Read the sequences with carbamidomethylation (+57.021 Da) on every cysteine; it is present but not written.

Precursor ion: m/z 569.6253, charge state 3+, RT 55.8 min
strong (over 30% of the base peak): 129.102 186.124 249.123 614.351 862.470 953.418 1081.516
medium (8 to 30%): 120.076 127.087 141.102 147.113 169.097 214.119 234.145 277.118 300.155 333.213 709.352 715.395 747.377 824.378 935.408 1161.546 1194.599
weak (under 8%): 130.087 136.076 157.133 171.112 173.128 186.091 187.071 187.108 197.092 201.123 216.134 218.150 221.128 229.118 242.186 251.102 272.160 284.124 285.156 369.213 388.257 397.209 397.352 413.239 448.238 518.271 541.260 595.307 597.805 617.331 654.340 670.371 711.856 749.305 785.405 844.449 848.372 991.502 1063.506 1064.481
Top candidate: NVADILKEN(deam)NFDVSK - 0.95
Modified residues: deamidation on N9
Chemical formula: C74H119N19O27
Theoretical neutral mass: 1705.8523 Da
Mass error: +1.0 ppm
Bonds covered: 13 of 14
Order taken from the database: N1-V2
Peak assignments:
  129.102 y1-H2O
  130.087 y1-NH3
  147.113 y1
  169.097 internal VS-H2O
  171.112 internal VA
  186.124 a2
  187.071 internal AD
  187.108 internal VS
  197.092 b2-NH3
  201.123 internal DI-CO
  214.119 b2
  216.134 y2-H2O
  229.118 internal DI
  234.145 y2
  242.186 internal LK
  285.156 b3
  300.155 internal ADI
  333.213 y3
  369.213 b7-NH3^2
  413.239 internal ADIL
  448.238 y4
  541.260 y9^2
  595.307 y5
  597.805 y10^2
  654.340 y11^2
  709.352 y6
  711.856 y12^2
  747.377 y13^2
  824.378 y7
  935.408 y8-H2O
  953.418 y8
  1063.506 y9-H2O
  1064.481 y9-NH3
  1081.516 y9
  1194.599 y10

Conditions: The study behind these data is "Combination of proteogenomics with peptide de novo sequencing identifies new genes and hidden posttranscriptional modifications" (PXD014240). In terms of species, the sample is from Sordaria macrospora. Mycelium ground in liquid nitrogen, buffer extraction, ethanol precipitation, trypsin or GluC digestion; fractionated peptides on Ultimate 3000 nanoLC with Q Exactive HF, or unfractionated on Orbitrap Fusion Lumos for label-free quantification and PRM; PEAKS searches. Recorded for this sample: strain: R19027 (wild type); genotype: wild type; genome: PRJNA391581; material: mycelium; time: 7 days; medium: BMM liquid medium; method: trypsin digestion, pH 8. Digested with trypsin.